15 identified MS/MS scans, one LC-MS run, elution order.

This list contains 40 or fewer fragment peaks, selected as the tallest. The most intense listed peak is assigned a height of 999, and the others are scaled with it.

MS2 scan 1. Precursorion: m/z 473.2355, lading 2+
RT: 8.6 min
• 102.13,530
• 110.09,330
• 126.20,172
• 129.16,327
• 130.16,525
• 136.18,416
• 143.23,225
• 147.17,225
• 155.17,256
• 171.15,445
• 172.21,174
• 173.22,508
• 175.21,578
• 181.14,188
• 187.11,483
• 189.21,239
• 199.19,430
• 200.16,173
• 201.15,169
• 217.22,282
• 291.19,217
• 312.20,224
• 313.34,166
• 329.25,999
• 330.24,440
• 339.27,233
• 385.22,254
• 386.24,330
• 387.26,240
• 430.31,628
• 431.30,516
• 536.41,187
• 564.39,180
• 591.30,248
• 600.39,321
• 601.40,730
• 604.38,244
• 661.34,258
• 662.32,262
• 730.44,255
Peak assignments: 175.21 -> y1; 329.25 -> y3; 430.31 -> y4; 600.39 -> y6; 217.22 -> b2; 312.20 -> y3-NH3; 199.19 -> b2-H2O; 385.22 -> b4-H2O; 102.13 -> a1; 189.21 -> a2
Ranked matches:
* ESEGLTPGR (confidence 99%)
PTMs: none | Chemical formula: C38H64N12O16 | Explained intensity: 33% | Taxon: Apis mellifera | Residues whose order the peaks leave open: E1-S2, G4-L5, P7-G8

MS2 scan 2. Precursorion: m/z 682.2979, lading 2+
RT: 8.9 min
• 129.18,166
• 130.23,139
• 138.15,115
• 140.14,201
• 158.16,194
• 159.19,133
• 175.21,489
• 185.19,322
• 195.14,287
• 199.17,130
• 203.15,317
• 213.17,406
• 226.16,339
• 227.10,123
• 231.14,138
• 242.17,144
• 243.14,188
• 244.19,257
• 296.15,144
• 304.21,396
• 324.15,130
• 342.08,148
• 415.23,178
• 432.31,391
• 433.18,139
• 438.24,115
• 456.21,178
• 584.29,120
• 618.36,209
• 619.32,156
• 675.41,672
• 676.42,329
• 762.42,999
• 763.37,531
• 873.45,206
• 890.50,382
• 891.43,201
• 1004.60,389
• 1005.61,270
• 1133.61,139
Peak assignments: 175.21 -> y1; 304.21 -> y2; 432.31 -> y3; 618.36 -> y4; 675.41 -> y5; 762.42 -> y6; 890.50 -> y7; 1004.60 -> y8; 1133.61 -> y9; 231.14 -> b2; 158.16 -> y1-NH3; 415.23 -> y3-NH3; 873.45 -> y7-NH3; 213.17 -> b2-H2O; 342.08 -> b3-H2O; 456.21 -> b4-H2O; 584.29 -> b5-H2O; 203.15 -> a2; 159.19 -> W immonium; 433.18 -> y3 iso1; 676.42 -> y5 iso1; 763.37 -> y6 iso1; 891.43 -> y7 iso1; 1005.61 -> y8 iso1
Ranked matches:
* ETENQSGWQER (confidence 99%)
PTMs: none | Chemical formula: C55H82N18O23 | Explained intensity: 72% | Taxon: Apis mellifera | Residues whose order the peaks leave open: E1-T2

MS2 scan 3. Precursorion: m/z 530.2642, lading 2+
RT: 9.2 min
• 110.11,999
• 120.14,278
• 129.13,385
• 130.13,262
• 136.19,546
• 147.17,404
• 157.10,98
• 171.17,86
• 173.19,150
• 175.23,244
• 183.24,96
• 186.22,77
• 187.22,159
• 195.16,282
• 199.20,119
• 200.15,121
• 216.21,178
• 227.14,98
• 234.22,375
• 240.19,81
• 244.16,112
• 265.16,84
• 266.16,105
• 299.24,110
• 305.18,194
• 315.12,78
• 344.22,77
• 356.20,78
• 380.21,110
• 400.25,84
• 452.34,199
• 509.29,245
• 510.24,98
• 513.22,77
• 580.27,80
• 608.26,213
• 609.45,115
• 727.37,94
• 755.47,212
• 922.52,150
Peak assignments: 147.17 -> y1; 234.22 -> y2; 305.18 -> y3; 452.34 -> y4; 922.52 -> y9; 195.16 -> b2; 266.16 -> b3; 380.21 -> b4; 509.29 -> b5; 608.26 -> b6; 755.47 -> b7; 129.13 -> y1-H2O; 216.21 -> y2-H2O; 727.37 -> a7; 120.14 -> F immonium; 510.24 -> b5 iso1
Ranked matches:
* HGANEVFASK (confidence 99%)
PTMs: none | Chemical formula: C46H70N14O15 | Explained intensity: 47% | Taxon: Apis mellifera | Residues whose order the peaks leave open: none

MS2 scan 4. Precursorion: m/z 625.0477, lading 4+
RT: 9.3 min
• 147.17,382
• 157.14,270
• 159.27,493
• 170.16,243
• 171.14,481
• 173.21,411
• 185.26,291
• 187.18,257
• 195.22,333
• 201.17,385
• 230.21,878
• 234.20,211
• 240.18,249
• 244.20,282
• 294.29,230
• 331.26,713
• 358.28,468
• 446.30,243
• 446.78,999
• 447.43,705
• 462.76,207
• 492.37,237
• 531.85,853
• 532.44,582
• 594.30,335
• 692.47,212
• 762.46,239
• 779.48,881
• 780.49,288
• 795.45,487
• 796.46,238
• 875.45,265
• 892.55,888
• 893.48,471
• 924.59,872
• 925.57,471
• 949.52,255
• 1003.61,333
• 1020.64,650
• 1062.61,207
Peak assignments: 147.17 -> y1; 234.20 -> y2; 331.26 -> y3; 924.59 -> y9; 462.76 -> y9²⁺; 201.17 -> b2; 875.45 -> b8; 173.21 -> a2; 925.57 -> y9 iso1
Ranked matches:
* AEDKNETSPSAEGEKPPQEAAPSK (confidence 90%)
PTMs: none | Chemical formula: C103H165N29O43 | Explained intensity: 22% | Taxon: Apis mellifera | Residues whose order the peaks leave open: A1-E2, D3-S8, P9-K15, P16-A21

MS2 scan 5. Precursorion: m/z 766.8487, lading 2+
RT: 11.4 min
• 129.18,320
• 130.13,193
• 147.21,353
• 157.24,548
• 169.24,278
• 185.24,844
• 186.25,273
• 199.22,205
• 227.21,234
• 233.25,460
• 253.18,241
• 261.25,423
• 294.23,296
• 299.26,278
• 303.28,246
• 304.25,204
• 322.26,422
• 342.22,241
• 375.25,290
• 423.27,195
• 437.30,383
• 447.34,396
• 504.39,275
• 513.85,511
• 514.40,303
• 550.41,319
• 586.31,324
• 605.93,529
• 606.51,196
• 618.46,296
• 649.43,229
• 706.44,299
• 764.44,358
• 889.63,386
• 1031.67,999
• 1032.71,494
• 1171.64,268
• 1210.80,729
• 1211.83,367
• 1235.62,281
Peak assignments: 147.21 -> y1; 294.23 -> y2; 423.27 -> y3; 764.44 -> y6; 447.34 -> y7²⁺; 185.24 -> b2; 299.26 -> b3; 129.18 -> y1-H2O; 157.24 -> a2
Ranked matches:
* IANPEDENNIEM[Oxidation]K (confidence 99%)
PTMs: oxidation on M12 | Chemical formula: C62H101N17O26S | Explained intensity: 25% | Taxon: Apis mellifera | Residues whose order the peaks leave open: I1-A2, P4-D6, N8-I10

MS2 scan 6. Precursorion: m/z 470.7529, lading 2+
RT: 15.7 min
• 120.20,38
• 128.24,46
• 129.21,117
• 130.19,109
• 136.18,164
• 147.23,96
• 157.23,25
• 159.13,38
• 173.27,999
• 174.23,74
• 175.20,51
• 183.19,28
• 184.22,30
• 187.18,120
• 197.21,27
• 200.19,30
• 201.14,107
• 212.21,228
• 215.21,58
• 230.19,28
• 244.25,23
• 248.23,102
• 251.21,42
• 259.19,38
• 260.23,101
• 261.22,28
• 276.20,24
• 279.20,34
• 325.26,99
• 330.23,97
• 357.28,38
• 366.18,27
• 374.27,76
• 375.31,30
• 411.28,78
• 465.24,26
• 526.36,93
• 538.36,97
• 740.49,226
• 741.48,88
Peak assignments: 147.23 -> y1; 248.23 -> y2; 411.28 -> y3; 526.36 -> y4; 740.49 -> y6; 201.14 -> b2; 129.21 -> y1-H2O; 230.19 -> y2-H2O; 183.19 -> b2-H2O; 184.22 -> b2-NH3; 173.27 -> a2; 136.18 -> Y immonium; 741.48 -> y6 iso1
Ranked matches:
* SITIDYTK (confidence 99%)
PTMs: none | Chemical formula: C42H69N9O15 | Explained intensity: 57% | Taxon: Apis mellifera | Residues whose order the peaks leave open: S1-I2, T3-I4

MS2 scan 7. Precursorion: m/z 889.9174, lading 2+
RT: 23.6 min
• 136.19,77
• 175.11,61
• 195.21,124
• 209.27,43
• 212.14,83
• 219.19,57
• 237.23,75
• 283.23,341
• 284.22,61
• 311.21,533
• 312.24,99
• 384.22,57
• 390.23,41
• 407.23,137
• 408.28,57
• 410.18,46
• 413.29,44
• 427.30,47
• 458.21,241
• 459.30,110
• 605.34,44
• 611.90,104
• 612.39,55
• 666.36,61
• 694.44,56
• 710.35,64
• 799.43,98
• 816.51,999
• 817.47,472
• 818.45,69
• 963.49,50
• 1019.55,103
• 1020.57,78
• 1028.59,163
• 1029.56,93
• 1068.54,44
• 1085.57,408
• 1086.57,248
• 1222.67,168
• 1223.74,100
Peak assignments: 175.11 -> y1; 390.23 -> y3; 605.34 -> y5; 816.51 -> y7; 1028.59 -> y9; 1085.57 -> y10; 1222.67 -> y11; 611.90 -> y11²⁺; 311.21 -> b2; 458.21 -> b3; 694.44 -> b5; 963.49 -> b8; 799.43 -> y7-NH3; 1068.54 -> y10-NH3; 283.23 -> a2; 666.36 -> a5; 136.19 -> Y immonium; 817.47 -> y7 iso1; 1029.56 -> y9 iso1; 1086.57 -> y10 iso1; 1223.74 -> y11 iso1
Ranked matches:
* FYFVHGPDPNSQTNR (confidence 99%)
PTMs: none | Chemical formula: C80H111N23O24 | Explained intensity: 76% | Taxon: Apis mellifera | Residues whose order the peaks leave open: F1-Y2, P7-D8, P9-N10, S11-Q12, T13-N14

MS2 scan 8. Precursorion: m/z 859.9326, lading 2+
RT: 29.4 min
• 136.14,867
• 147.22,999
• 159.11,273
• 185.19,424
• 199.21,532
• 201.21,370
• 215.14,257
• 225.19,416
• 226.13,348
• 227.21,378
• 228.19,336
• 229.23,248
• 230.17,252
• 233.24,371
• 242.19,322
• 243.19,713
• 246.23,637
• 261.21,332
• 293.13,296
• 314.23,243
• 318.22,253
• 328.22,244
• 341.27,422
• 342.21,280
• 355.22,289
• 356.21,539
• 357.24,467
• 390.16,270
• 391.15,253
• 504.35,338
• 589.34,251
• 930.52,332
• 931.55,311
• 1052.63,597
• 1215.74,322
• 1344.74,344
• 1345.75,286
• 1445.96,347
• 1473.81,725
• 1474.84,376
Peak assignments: 147.22 -> y1; 246.23 -> y2; 504.35 -> y4; 243.19 -> b2; 314.23 -> b3; 1052.63 -> b9; 1215.74 -> b10; 1344.74 -> b11; 1473.81 -> b12; 225.19 -> b2-H2O; 215.14 -> a2; 136.14 -> Y immonium; 1345.75 -> b11 iso1; 1474.84 -> b12 iso1
Ranked matches:
* [Acetyl]-SIAQDRPELYEEVK (confidence 99%)
PTMs: acetylation on the N-terminus | Chemical formula: C75H119N19O27 | Explained intensity: 45% | Taxon: Apis mellifera | Residues whose order the peaks leave open: S1-I2, Q4-L9

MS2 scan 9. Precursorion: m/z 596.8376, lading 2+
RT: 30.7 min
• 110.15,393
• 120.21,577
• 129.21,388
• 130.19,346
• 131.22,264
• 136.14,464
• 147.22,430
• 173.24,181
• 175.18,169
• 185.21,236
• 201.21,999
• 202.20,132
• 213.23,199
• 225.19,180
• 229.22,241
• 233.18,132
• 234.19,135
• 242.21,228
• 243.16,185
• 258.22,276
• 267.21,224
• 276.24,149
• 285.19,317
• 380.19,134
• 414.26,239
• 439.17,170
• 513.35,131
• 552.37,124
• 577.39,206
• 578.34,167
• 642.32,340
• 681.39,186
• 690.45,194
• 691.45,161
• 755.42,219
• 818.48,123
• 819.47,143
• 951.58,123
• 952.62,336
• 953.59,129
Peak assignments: 175.18 -> y1; 577.39 -> y5; 690.45 -> y6; 951.58 -> y8; 242.21 -> b2; 819.47 -> y7-H2O; 225.19 -> b2-NH3; 120.21 -> F immonium
Ranked matches:
* LQNFLLTTSR (confidence 90%)
PTMs: none | Chemical formula: C53H89N15O16 | Explained intensity: 18% | Taxon: Apis mellifera | Residues whose order the peaks leave open: L1-Q2, N3-F4, L6-S9

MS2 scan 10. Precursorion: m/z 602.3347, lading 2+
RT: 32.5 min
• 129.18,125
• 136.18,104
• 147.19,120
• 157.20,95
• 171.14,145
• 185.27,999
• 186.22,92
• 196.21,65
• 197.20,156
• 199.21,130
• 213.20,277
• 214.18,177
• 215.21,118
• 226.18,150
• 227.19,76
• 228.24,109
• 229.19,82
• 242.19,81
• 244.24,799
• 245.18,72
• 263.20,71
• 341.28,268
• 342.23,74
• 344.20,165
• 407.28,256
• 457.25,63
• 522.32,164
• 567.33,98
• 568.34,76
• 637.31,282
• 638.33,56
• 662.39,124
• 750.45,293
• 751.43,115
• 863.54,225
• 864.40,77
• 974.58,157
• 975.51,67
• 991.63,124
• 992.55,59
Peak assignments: 147.19 -> y1; 244.24 -> y2; 407.28 -> y3; 522.32 -> y4; 637.31 -> y5; 750.45 -> y6; 863.54 -> y7; 991.63 -> y8; 213.20 -> b2; 341.28 -> b3; 567.33 -> b5; 129.18 -> y1-H2O; 226.18 -> y2-H2O; 974.58 -> y8-NH3; 196.21 -> b2-NH3; 185.27 -> a2; 136.18 -> Y immonium; 638.33 -> y5 iso1; 751.43 -> y6 iso1; 864.40 -> y7 iso1; 975.51 -> y8-NH3 iso1; 992.55 -> y8 iso1
Ranked matches:
* LVQLLDDYPK (confidence 99%)
PTMs: none | Chemical formula: C56H90N12O17 | Explained intensity: 72% | Taxon: Apis mellifera | Residues whose order the peaks leave open: L1-V2

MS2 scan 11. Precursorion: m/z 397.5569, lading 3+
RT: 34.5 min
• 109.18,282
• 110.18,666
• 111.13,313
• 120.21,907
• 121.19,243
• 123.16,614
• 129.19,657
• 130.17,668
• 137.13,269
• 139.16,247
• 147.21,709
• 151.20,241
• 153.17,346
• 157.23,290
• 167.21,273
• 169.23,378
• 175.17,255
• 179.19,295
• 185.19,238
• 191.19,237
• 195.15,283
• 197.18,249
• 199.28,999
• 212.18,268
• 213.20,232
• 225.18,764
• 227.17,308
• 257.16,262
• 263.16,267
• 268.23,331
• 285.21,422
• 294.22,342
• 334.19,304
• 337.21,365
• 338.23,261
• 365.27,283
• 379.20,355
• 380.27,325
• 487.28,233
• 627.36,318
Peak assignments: 147.21 -> y1; 294.22 -> y2; 365.27 -> y3; 627.36 -> y5; 227.17 -> b2; 199.28 -> a2; 110.18 -> H immonium; 120.21 -> F immonium
Ranked matches:
* ILLSHFDAFK (confidence 98%)
PTMs: none | Chemical formula: C58H87N13O14 | Explained intensity: 30% | Taxon: Apis mellifera | Residues whose order the peaks leave open: L3-H5, F6-D7

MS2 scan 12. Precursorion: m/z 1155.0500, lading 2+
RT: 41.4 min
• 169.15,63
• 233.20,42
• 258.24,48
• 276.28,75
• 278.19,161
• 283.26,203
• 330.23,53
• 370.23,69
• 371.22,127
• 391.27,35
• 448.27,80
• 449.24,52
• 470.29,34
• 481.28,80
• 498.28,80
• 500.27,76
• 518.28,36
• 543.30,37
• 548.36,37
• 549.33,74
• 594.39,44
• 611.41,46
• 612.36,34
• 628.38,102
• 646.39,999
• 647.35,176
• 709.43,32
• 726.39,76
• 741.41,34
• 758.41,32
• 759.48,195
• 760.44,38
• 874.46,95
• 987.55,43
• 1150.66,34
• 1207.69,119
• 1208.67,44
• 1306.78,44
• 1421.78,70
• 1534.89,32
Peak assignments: 276.28 -> y2; 391.27 -> y3; 448.27 -> y4; 549.33 -> y5; 646.39 -> y6; 759.48 -> y7; 874.46 -> y8; 987.55 -> y9; 1150.66 -> y10; 1207.69 -> y11; 1306.78 -> y12; 1421.78 -> y13; 1534.89 -> y14; 278.19 -> b2; 647.35 -> b6; 258.24 -> y2-H2O; 628.38 -> y6-H2O; 741.41 -> y7-H2O; 543.30 -> b5-NH3; 758.41 -> b8-NH3; 760.44 -> y7 iso1; 1208.67 -> y11 iso1
Ranked matches:
* YNPANSGAIDVGYIDIPTGDEK (confidence 99%)
PTMs: none | Chemical formula: C101H153N25O37 | Explained intensity: 68% | Taxon: Apis mellifera | Residues whose order the peaks leave open: Y1-N2, P3-S6, G7-A8, E21-K22

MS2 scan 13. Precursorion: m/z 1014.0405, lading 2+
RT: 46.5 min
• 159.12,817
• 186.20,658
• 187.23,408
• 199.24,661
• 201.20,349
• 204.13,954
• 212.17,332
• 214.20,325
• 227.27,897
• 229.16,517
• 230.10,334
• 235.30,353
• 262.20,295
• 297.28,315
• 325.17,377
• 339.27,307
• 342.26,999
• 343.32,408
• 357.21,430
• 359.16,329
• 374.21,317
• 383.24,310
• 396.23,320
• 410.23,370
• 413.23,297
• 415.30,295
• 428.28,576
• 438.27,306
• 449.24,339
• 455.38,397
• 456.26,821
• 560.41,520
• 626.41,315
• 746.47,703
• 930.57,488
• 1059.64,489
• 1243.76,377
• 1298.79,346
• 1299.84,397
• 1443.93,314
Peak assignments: 374.21 -> y3; 746.47 -> y7; 930.57 -> y9; 1059.64 -> y10; 1243.76 -> y12; 227.27 -> b2; 456.26 -> b5; 438.27 -> b5-H2O; 199.24 -> a2
Ranked matches:
* LIGTAEAQALEAIGVSEAQR (confidence 90%)
PTMs: none | Chemical formula: C86H147N25O31 | Explained intensity: 28% | Taxon: Apis mellifera | Residues whose order the peaks leave open: G3-A5, E6-Q8, A9-L10, A12-I13, G14-E17, A18-R20

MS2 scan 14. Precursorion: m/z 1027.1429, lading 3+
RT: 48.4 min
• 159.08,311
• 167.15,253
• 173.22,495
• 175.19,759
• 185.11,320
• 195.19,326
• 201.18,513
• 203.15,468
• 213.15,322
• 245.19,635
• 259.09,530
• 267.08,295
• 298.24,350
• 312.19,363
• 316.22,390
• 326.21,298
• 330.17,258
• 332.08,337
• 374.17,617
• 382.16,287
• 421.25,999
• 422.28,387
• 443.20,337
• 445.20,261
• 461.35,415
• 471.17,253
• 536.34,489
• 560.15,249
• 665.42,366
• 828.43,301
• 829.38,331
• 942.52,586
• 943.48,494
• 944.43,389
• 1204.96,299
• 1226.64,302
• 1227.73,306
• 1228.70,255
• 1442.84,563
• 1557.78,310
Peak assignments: 175.19 -> y1; 421.25 -> y3; 536.34 -> y4; 665.42 -> y5; 828.43 -> y6; 942.52 -> y7; 1226.64 -> y10; 201.18 -> b2; 316.22 -> b3; 445.20 -> b4; 298.24 -> b3-H2O; 173.22 -> a2; 422.28 -> y3 iso1
Ranked matches:
* LSDEEVETLLAGHEDSQGNINYEDFVR (confidence 90%)
PTMs: none | Chemical formula: C131H199N35O51 | Explained intensity: 39% | Taxon: Apis mellifera | Residues whose order the peaks leave open: L1-S2, E5-Q17, G18-I20, F25-V26

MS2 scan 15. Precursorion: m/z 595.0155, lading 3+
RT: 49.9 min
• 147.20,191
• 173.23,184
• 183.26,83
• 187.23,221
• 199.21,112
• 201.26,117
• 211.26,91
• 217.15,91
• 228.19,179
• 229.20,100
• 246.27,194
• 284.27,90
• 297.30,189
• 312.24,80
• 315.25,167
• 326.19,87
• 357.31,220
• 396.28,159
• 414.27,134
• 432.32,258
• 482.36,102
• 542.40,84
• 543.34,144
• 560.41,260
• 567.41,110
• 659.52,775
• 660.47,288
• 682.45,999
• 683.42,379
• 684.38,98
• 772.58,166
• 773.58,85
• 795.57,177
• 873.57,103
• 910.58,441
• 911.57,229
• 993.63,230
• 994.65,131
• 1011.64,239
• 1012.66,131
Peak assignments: 147.20 -> y1; 246.27 -> y2; 432.32 -> y4; 560.41 -> y5; 659.52 -> y6; 772.58 -> y7; 873.57 -> y8; 201.26 -> b2; 357.31 -> b3; 567.41 -> b5; 284.27 -> b5²⁺; 682.45 -> b6; 795.57 -> b7; 910.58 -> b8; 1011.64 -> b9; 543.34 -> y5-NH3; 183.26 -> b2-H2O; 993.63 -> b9-H2O; 173.23 -> a2 or y3²⁺; 542.40 -> y5-H2O or y10-H2O²⁺; 660.47 -> y6 iso1; 683.42 -> b6 iso1; 773.58 -> y7 iso1; 911.57 -> b8 iso1; 994.65 -> b9-H2O iso1; 1012.66 -> b9 iso1
Ranked matches:
* SLRPLDIDTIVQSVVK (confidence 99%)
PTMs: none | Chemical formula: C79H139N21O25 | Explained intensity: 78% | Taxon: Apis mellifera | Residues whose order the peaks leave open: S1-L2, P4-L5, S13-V14

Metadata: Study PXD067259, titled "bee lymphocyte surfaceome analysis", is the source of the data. organism=Apis mellifera. Experimental condition: material: hemocytes; extract: cell-surface tryptic shaving peptides. Protein cleavage by trypsin. Tandem mass spectra were obtained on Orbitrap Exploris 240 by means of HCD fragmentation. Fragment masses are of low resolution, good to about 0.5 m/z.